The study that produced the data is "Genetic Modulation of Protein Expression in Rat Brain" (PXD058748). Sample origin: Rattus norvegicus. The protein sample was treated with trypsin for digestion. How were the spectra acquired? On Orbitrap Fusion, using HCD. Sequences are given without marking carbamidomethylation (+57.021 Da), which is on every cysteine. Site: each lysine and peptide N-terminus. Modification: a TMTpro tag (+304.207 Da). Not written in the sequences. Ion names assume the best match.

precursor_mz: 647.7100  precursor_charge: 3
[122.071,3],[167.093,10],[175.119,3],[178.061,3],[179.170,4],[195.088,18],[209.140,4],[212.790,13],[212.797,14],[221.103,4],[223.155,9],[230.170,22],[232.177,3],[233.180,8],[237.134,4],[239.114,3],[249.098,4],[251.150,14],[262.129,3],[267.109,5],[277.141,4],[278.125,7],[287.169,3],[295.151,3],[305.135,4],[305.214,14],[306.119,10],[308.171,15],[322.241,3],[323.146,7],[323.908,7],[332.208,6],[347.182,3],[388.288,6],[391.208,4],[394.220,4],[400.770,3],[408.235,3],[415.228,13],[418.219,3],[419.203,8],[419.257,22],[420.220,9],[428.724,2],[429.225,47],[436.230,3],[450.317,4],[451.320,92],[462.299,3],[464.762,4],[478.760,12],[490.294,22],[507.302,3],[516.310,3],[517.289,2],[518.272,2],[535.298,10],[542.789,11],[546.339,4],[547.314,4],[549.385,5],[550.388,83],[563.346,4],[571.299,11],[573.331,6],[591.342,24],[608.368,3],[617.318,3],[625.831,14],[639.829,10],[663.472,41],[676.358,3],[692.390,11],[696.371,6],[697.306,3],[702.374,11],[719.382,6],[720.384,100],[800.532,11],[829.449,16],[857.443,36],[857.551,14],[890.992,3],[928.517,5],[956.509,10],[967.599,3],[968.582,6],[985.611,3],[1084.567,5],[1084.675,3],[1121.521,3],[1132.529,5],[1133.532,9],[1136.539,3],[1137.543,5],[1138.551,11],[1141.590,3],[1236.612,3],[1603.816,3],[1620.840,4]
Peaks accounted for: 451.320 is y1 +K; 550.388 is y2 +V; 663.472 is y3 +L; 800.532 is y4 +H; 400.770 is y4(2+); 857.551 is y5 +G; 985.611 is y6 +Q; 1084.675 is y7 +V; 419.257 is b1 +N; 490.294 is b2 +A; 591.342 is b3 +T; 720.384 is b4 +E; 857.443 is b5 +H; 429.225 is b5(2+); 956.509 is b6 +V; 478.760 is b6(2+); 1084.567 is b7 +Q; 542.789 is b7(2+); 1141.590 is b8 +G; 571.299 is b8(2+); 639.829 is b9(2+) +H; 696.371 is b10(2+) +L; 968.582 is y6-NH3; 573.331 is b3-H2O; 702.374 is b4-H2O; 420.220 is b5-H2O(2+); 462.299 is a2; 563.346 is a3; 692.390 is a4; 829.449 is a5; 928.517 is a6; 167.093 is internal GH-CO; 195.088 is internal GH; 209.140 is internal HV-CO; 223.155 is internal HL-CO; 237.134 is internal HV; 239.114 is internal EH-CO; 249.098 is internal EH-H2O; 251.150 is internal HL; 267.109 is internal EH; 308.171 is internal GHL; 323.146 is internal QGH; 436.230 is internal QGHL; 305.214 is tag ion
Proposed sequence: NATEHVQGHLVK
Confidence: secure, 99%
PTMs: only the fixed ones
Formula: C73[13C]14H143N21[15N]4O24
Matched intensity: 72%
Cleavages seen: 11 of 11
Source protein: Beta-adrenergic receptor kinase 1 (Grk2, P26817)
Precursor neutral mass: 1940.108 Da